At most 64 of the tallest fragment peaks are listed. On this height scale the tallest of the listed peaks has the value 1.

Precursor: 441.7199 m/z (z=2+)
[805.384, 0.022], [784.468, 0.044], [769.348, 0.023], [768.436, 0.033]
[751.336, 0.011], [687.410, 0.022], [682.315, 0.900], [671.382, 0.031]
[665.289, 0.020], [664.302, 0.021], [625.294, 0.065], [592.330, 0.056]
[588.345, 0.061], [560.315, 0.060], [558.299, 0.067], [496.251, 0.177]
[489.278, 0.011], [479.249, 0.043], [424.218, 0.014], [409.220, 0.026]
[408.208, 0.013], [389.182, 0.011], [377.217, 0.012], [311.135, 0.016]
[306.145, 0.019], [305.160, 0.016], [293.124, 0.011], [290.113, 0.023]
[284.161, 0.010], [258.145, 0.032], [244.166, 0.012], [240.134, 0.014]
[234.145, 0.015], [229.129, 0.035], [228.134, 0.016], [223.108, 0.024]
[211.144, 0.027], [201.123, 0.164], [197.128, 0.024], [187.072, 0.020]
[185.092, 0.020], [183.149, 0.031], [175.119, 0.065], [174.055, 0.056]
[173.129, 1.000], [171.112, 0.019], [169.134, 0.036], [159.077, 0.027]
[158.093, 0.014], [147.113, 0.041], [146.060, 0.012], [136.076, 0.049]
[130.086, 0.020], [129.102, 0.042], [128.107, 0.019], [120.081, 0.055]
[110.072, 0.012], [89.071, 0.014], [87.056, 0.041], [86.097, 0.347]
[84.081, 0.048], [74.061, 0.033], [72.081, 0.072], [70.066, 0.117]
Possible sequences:
  SLGESSFR	secure
Mods: none
Formula: C37H59N11O14
Calculated mass: 881.4243 Da
Bond coverage: 5 of 7
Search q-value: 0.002
Stretches of unproven order: S1-L2, S6-F7
Fragment annotation:
175.119 y1
409.220 y3
496.251 y4
625.294 y5
682.315 y6
201.123 b2
258.145 b3
158.093 y1-NH3
305.160 y2-NH3
664.302 y6-H2O
665.289 y6-NH3
240.134 b3-H2O
173.129 a2
159.077 int(GE-CO)
171.112 int(LG)
187.072 int(GE)
86.097 imm(L/I)
120.081 imm(F)

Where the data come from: The analysed material came from Nitrososphaera viennensis EN76. Digestion was done with trypsin. Spectrometer: Q Exactive HF. Fragments with a clear isotope pattern were recalculated as singly charged ions.